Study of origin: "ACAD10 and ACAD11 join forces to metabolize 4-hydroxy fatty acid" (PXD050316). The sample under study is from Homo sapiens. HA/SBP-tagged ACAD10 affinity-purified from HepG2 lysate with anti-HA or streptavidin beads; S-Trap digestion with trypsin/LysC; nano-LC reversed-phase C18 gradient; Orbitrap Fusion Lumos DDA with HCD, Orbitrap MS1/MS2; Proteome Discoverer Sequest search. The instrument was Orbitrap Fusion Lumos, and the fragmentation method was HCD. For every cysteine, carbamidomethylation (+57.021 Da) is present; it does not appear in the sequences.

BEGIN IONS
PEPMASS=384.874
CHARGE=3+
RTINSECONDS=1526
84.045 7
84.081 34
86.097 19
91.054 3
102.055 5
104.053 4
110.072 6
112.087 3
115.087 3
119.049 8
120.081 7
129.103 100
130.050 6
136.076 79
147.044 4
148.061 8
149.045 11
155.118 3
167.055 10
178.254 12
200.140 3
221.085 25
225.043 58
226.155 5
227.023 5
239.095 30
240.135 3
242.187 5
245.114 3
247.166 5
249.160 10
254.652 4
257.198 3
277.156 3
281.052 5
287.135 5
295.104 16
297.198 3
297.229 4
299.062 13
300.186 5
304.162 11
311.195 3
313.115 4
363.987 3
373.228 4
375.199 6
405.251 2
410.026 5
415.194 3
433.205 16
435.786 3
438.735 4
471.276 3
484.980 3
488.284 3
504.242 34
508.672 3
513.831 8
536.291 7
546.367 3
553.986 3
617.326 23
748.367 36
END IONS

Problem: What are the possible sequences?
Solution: YLKMLAERE
P(correct): 99%

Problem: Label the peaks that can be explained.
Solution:
- imm. E-H2O, 84.045
- imm. K-NH3, 84.081
- imm. L/I, 86.097
- imm. E, 102.055
- imm. M, 104.053
- imm. R-NH3, 112.087
- y1-H2O+, 130.050
- imm. Y, 136.076
- y1+, 148.061
- a2+, 249.160
- b2+, 277.156
- y2-NH3+, 287.135
- y2+, 304.162
- int LKM, 373.228
- b3+, 405.251
- y3-H2O+, 415.194
- y3+, 433.205
- y7++, 438.735
- y4+, 504.242
- b4+, 536.291
- y5+, 617.326
- y6+, 748.367

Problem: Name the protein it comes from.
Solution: Nucleolar protein 12 (NOL12, Q9UGY1), residues 68 to 76.

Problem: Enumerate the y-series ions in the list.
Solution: y1, y2, y3, y4, y5, y6 and y7.

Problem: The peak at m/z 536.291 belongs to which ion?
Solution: The ion b4+ accounts for m/z 536.291: the first 4 residues (YLKM), charge 1+.